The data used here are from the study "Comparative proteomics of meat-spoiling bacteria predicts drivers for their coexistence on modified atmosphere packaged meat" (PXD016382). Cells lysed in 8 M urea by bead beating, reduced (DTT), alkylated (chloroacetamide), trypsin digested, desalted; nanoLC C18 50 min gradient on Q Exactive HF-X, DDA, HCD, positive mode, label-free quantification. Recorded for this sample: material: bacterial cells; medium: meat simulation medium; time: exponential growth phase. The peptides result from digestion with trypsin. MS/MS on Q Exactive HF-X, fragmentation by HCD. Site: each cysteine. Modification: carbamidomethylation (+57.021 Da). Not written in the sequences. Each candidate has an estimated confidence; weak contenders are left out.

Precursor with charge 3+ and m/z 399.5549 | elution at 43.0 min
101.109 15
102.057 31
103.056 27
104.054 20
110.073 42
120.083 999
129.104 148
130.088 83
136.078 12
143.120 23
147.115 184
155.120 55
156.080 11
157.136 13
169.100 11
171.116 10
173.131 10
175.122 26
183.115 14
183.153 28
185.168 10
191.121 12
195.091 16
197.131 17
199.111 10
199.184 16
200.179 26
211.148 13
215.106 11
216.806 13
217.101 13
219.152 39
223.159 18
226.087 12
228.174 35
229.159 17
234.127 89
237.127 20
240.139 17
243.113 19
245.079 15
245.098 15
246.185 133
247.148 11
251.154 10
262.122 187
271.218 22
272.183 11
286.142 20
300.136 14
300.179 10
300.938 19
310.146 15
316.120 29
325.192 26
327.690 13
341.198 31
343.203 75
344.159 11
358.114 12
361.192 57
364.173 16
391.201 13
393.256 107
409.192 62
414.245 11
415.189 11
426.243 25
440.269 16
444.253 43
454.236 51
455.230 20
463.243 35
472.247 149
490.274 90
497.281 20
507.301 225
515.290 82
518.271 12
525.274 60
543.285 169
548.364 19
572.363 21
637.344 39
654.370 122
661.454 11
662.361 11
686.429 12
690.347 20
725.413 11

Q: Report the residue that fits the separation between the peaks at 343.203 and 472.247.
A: Subtraction gives 129.044, which matches the residue mass of glutamate (E) (129.043).

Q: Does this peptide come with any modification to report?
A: None.

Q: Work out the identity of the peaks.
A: 147.115 [y1 +K], 246.185 [y2 +V], 393.256 [y3 +F], 197.131 [y3^2], 507.301 [y4 +N], 654.370 [y5 +F], 327.690 [y5^2], 725.413 [y6 +A], 228.174 [b2 +KV], 343.203 [b3 +D], 472.247 [b4 +E], 543.285 [b5 +A], 129.104 [y1-18], 130.088 [y1-17], 229.159 [y2-17], 490.274 [y4-17], 637.344 [y5-17], 211.148 [b2-17], 325.192 [b3-18], 454.236 [b4-18], 525.274 [b5-18], 101.109 [a1], 200.179 [a2], 444.253 [a4], 515.290 [a5], 215.106 [internal VD], 219.152 [internal FV-28], 234.127 [internal FN-28], 245.079 [internal DE], 247.148 [internal FV], 262.122 [internal FN], 316.120 [internal DEA], 361.192 [internal NFV], 409.192 [internal FNF], 415.189 [internal VDEA], 102.057 [imm(E)], 120.083 [imm(F)]

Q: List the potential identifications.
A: KVDEAFNFVK, high

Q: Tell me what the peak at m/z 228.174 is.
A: m/z 228.174: b2, the first 2 residues (KV), charge 1+.

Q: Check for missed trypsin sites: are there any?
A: After K1; 1 in total.

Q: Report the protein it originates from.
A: Small ribosomal subunit protein uS2 (rpsB, A0A1D2K665, Brochothrix thermosphacta), residues 49 to 58.